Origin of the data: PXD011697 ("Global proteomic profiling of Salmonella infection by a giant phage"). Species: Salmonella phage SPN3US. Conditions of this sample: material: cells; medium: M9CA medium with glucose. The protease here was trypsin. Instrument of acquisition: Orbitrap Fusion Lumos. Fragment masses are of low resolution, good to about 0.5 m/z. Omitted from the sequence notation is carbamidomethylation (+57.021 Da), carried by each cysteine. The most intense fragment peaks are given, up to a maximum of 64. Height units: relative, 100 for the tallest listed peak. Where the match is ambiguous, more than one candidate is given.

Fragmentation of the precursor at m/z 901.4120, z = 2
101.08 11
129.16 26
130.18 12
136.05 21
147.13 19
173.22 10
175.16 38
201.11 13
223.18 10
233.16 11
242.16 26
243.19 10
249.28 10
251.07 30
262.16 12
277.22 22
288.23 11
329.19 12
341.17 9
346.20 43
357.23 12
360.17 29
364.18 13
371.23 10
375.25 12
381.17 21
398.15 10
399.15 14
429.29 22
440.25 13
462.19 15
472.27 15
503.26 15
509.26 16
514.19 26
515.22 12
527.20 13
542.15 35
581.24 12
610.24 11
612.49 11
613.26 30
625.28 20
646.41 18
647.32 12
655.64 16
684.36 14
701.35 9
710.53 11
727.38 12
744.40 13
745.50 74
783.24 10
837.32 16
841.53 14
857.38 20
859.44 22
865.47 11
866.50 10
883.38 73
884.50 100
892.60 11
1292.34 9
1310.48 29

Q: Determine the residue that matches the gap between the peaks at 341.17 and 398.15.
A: A residue mass of 57.02, that of glycine (G), matches the observed gap of 56.98.

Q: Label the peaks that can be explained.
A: 147.13 [y(1) +K]; 341.17 [y(3) +HG]; 398.15 [y(4) +G]; 646.41 [y(6) +TF]; 783.24 [y(7) +H]; 514.19 [y(9)^2+ +DE]; 1310.48 [y(12) +PAD]; 251.07 [b(2) +YS]; 364.18 [b(3) +L]; 129.16 [y(1)-H2O]; 381.17 [y(4)-NH3]; 527.20 [y(5)-H2O]; 233.16 [b(2)-H2O]; 346.20 [b(3)-H2O]; 223.18 [a(2)]; 892.60 [prec-H2O^2+]

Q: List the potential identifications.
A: YSLQPADDEHTFGHGK
Match confidence: near certain
Not ruled out: none